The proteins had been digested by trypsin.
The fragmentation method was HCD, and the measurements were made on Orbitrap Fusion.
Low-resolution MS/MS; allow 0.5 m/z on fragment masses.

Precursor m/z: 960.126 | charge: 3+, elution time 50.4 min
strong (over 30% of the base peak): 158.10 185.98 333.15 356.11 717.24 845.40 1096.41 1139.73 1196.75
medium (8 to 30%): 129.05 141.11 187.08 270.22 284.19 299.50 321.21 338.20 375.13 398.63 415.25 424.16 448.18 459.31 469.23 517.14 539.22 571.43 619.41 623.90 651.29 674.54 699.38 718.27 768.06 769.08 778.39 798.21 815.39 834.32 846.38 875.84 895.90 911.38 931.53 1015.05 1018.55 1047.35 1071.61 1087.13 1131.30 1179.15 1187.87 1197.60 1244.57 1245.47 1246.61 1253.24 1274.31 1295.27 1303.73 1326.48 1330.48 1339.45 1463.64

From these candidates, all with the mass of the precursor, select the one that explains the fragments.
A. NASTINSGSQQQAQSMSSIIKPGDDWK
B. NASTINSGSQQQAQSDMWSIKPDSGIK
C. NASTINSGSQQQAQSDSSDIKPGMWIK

Answer: A (NASTINSGSQQQAQSMSSIIKPGDDWK).

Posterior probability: 99%
Fragment annotation: y(2) (333.15), y(3) (448.18), y(6) (717.24), y(7) (845.40), y(9) (1071.61), y(11) (1245.47), y(13) (1463.64), y(20)++ (1096.41), y(21)++ (1139.73), y(22)++ (1196.75), y(22)+++ (798.21), y(23)++ (1253.24), y(24)++ (1303.73), b(2) (185.98), y(1)-H2O (129.05), y(18)-H2O++ (1015.05), y(20)-H2O++ (1087.13), b(4)-H2O (356.11), b(5)-H2O (469.23), b(9)-NH3 (815.39), a(2) (158.10), y(6) isotope (718.27), y(7) isotope (846.38)